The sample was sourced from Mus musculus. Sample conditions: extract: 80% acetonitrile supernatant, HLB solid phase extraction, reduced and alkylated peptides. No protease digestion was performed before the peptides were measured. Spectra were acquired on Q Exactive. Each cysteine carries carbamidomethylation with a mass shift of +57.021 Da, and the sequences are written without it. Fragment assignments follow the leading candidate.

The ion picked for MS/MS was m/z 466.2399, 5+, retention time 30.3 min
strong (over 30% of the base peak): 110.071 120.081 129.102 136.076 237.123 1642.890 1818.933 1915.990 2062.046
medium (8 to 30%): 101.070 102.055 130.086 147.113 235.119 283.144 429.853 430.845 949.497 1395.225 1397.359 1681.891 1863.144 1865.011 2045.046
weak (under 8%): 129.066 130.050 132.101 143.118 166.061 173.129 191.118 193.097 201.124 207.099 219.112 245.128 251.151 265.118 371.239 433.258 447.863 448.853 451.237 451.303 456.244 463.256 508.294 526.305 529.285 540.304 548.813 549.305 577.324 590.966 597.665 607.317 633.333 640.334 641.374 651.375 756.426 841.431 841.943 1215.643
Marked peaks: 147.113 = y1 +K | 526.305 = y5 | 548.813 = y11²⁺ | 1681.891 = y16 | 1818.933 = y17 +H | 1915.990 = y18 +P | 265.118 = b2 +TY | 129.102 = y1-H2O | 130.086 = y1-NH3 | 540.304 = y11-NH3²⁺ | 949.497 = y18-H2O²⁺ | 2045.046 = y19-H2O | 237.123 = a2 | 235.119 = internal PH | 245.128 = internal FP | 101.070 = immonium Q | 110.071 = immonium H | 120.081 = immonium F | 136.076 = immonium Y
Suggested sequence: TYFPHFDVSHGSAQVKGHGKK
How sure: 90%
PTMs: none
Formula: C106H155N31O29
Mass error: +1.0 ppm
Explained intensity: 64%
Backbone bonds with an ion: 7 of 20
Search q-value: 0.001
Stretches of unproven order: T1-Y2, F6-H10, G11-K16, G17-K20